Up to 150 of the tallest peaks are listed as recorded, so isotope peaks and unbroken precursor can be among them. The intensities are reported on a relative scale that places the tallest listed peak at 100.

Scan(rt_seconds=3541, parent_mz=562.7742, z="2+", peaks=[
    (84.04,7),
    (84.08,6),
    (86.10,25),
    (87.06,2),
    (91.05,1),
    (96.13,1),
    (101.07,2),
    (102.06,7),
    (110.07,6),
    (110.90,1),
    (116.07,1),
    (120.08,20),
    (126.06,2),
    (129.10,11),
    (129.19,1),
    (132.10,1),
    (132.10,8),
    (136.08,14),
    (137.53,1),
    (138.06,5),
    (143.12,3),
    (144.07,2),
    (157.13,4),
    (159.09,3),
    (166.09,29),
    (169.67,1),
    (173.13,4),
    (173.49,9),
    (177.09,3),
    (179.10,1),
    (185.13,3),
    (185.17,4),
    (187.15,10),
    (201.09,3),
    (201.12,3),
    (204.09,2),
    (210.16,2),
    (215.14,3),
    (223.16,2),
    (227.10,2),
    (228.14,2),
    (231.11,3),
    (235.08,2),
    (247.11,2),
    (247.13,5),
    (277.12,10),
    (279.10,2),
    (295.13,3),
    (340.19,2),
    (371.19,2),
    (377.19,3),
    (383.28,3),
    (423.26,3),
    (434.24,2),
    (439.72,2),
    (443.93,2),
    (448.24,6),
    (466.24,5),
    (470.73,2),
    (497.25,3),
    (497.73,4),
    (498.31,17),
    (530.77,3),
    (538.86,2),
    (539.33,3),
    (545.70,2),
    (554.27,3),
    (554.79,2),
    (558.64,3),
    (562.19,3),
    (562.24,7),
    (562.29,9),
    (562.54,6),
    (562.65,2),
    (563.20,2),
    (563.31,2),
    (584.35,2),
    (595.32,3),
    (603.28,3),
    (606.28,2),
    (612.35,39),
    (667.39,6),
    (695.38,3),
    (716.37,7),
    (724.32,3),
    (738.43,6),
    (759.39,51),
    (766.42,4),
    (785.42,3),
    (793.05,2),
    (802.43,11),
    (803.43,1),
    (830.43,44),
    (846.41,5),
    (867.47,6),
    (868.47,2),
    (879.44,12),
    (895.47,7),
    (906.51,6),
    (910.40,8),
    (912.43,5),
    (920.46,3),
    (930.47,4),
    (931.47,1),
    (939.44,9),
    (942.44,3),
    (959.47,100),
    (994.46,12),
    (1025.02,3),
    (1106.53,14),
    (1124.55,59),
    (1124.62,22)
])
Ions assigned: y1 +F 166.09 | y2 +E 295.13 | b3 +RLL 383.28 | b4 +D 498.31 | b5 +N 612.35 | b6 +M(ox) 759.39 | b7 +A 830.43 | b8 +E 959.47 | y2-H2O 277.12 | b5-NH3 595.32 | b6-CH4SO 695.38 | b6-H2O++ 371.19 | b7-CH4SO 766.42 | b8-CH4SO 895.47 | b8-NH3 942.44 | a5 584.35 | a7 802.43 | a8 931.47 | precursor 1124.55 | internal AE 201.09 | imm(E-H2O) 84.04 | imm(L/I) 86.10 | imm(N) 87.06 | imm(E) 102.06 | imm(F) 120.08 | a7 M+1 803.43
Possible sequences:
* RLLDNM(ox)AEF (0.99)
PTMs: oxidation on M6
Calculated monoisotopic mass: 1123.5332 Da
Error: +0.6 ppm
Backbone bonds with an ion: 6 of 8
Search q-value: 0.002
Protein match: Peroxisomal biogenesis factor 3 (PEX3, P56589)
Observed mass: 1123.534 Da

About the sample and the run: The sample was taken from Homo sapiens. The sample: run type: fraction series; strain: SK-N-MC expressing HLA-A*02:01; material: cells; health: Ewing sarcoma; treatment: untreated; extract: HLA class I peptides (bb7.2 immunoprecipitation); fraction: 5. Sample preparation did not include digestion with a protease. The data come from Orbitrap Fusion.